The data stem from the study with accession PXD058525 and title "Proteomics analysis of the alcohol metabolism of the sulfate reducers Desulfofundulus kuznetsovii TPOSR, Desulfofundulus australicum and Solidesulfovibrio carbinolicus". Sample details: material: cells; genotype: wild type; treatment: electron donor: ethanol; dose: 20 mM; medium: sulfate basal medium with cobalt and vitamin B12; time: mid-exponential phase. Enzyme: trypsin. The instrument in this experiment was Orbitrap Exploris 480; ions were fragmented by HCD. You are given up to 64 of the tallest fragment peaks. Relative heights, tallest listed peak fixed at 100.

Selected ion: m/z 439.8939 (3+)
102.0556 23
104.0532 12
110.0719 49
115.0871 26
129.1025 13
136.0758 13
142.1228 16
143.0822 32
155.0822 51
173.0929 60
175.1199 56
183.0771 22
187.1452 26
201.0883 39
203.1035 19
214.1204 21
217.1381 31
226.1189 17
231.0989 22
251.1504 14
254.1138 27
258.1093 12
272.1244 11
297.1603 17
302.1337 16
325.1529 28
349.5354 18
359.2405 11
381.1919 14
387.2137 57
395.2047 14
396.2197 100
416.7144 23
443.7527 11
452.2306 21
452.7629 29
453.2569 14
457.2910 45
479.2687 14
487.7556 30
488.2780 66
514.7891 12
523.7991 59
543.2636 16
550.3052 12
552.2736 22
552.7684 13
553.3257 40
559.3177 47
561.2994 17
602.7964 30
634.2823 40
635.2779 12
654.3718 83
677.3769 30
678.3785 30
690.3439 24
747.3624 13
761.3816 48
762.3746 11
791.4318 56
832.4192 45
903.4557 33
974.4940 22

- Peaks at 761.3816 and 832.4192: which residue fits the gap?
  The difference is 71.0376, which corresponds to alanine (A), residue mass 71.0371.

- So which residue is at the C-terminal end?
  K, that is, lysine.

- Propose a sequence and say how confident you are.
  1. LTEAAAAEEREK: 0.99

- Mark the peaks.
  y4 = 561.2994; y5 = 690.3439; y6 = 761.3816; y6^2 = 381.1919; y7 = 832.4192; y7^2 = 416.7144; y8 = 903.4557; y8^2 = 452.2306; y9 = 974.4940; y9^2 = 487.7556; y10^2 = 552.2736; y11^2 = 602.7964; y1-H2O = 129.1025; y10-H2O^2 = 543.2636; a2 = 187.1452; immonium E = 102.0556

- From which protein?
  Ribonuclease II (C3Y92_18770, A0A4P6HUK2, Solidesulfovibrio carbinolicus), residues 153 to 164.

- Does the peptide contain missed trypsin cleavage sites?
  1 missed: after R10.